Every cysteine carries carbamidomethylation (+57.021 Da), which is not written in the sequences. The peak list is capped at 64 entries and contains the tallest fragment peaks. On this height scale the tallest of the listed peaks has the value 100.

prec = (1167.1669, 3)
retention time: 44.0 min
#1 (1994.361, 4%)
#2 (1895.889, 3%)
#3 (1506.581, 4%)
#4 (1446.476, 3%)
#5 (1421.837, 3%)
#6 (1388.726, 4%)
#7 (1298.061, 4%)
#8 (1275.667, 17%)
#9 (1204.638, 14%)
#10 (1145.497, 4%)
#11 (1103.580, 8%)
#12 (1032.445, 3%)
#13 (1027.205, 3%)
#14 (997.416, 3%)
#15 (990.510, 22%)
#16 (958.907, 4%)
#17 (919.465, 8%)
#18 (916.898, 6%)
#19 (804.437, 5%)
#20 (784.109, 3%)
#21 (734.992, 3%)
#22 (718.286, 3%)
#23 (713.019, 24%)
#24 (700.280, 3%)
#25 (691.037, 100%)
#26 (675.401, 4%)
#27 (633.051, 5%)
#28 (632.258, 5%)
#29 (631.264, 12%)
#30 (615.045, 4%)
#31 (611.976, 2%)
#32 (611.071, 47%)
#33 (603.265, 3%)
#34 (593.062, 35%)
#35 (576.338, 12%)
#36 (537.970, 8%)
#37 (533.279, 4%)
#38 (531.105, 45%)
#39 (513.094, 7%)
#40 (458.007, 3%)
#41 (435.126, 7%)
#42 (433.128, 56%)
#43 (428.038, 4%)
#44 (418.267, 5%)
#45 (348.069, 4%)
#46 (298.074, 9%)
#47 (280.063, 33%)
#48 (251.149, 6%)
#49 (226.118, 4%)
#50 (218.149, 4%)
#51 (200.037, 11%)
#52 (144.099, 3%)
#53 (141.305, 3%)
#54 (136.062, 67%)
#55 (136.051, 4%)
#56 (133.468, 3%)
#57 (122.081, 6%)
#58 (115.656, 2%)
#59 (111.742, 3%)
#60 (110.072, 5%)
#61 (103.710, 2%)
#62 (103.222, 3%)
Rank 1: HLS[Phospho]NVSS[Phospho]TGSIDM[Oxidation]VDS[Phospho]PQLATLADEVSASLAK
How sure: 30%
Other candidates: HLS[Phospho]NVSST[Phospho]GSIDM[Oxidation]VDS[Phospho]PQLATLADEVSASLAK (prob. 25%); HLS[Phospho]NVSSTGS[Phospho]IDM[Oxidation]VDS[Phospho]PQLATLADEVSASLAK (prob. 20%); HLS[Phospho]NVS[Phospho]STGSIDM[Oxidation]VDS[Phospho]PQLATLADEVSASLAK (prob. 5%); something unlisted (prob. 20%)
The peaks do not settle the modification site.
Organism: Homo sapiens; Observed mass: 3498.479 Da
Fragment ions (top candidate): 218.149 -> y2 +AK, 418.267 -> y4 +SL, 576.338 -> y6 +SA, 675.401 -> y7 +V, 804.437 -> y8 +E, 919.465 -> y9 +D, 990.510 -> y10 +A, 1103.580 -> y11 +L, 1204.638 -> y12 +T, 1275.667 -> y13 +A, 1895.889 -> y18, 251.149 -> b2 +HL, 631.264 -> b5 +S[Phospho]NV, 718.286 -> b6 +S, 533.279 -> b5-H3PO4, 700.280 -> b6-H2O, 1145.497 -> b11-H3PO4, 603.265 -> a5, 110.072 -> imm(H)

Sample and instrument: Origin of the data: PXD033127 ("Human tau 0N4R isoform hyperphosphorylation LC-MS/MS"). The sample was taken from Homo sapiens. Peptides were produced with trypsin as the protease. MS instrument: Q Exactive.